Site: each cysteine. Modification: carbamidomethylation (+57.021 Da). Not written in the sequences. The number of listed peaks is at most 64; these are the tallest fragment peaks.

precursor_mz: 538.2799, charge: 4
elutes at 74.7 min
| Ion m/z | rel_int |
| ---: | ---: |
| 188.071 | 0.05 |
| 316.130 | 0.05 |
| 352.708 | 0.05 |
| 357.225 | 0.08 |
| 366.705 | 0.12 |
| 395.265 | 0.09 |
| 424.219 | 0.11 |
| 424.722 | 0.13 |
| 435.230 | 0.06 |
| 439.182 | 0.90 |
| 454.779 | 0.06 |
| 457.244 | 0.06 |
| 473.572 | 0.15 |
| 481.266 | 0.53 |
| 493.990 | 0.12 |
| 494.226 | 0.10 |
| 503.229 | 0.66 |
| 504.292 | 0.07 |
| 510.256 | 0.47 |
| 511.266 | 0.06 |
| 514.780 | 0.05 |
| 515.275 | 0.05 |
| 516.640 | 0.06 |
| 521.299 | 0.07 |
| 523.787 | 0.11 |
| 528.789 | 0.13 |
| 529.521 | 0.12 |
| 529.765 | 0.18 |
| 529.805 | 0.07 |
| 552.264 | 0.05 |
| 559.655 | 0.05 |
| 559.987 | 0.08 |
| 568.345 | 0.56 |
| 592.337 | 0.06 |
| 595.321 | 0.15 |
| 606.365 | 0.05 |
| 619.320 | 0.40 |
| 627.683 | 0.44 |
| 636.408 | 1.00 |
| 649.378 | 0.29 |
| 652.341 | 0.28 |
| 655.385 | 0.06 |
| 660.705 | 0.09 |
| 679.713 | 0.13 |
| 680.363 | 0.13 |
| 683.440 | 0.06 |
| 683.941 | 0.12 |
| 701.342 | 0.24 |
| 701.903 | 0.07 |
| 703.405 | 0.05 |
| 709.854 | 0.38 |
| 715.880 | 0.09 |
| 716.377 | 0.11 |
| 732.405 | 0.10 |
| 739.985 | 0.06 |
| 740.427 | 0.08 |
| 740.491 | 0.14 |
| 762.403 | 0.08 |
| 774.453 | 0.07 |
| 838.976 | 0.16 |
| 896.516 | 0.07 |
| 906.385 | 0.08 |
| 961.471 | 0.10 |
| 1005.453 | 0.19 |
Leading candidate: RSIFDIDNIDIGPERRAY
Probability correct: 0.90
Runners-up: none close
Modifications: none
Calculated mass: 2149.0916 Da
Share of listed intensity explained: 27%
Backbone bonds with an ion: 8 of 17
Protein match: Betaine lipid synthase (BTA1, Q6DN05)
Position in protein: 219-236
Order taken from the database: R1-I3, I9-D10, G12-Y18
Fragment assignments: 357.225 -> b3, 366.705 -> b6(2+), 424.219 -> b7(2+), 424.722 -> y7(2+), 435.230 -> y11(3+), 473.572 -> y12(3+), 481.266 -> y8(2+), 504.292 -> b4, 511.266 -> y13(3+), 595.321 -> y10(2+), 619.320 -> b5, 652.341 -> y11(2+), 701.342 -> y12-NH3(2+), 709.854 -> y12(2+), 732.405 -> b6, 961.471 -> b8

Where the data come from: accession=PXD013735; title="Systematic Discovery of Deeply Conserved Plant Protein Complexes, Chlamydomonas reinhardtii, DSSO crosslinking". Taxon: Chlamydomonas reinhardtii. Sample details: run type: fraction series; strain: UTEX 90; material: whole-cell native extract; treatment: DSSO crosslinking (0.5 mM, 1 hour); extract: size exclusion chromatography fraction of native extract; fraction: SEC fraction 14. Proteolytic enzyme: chymotrypsin. Instrument: Orbitrap Fusion Lumos (fragmentation by CID).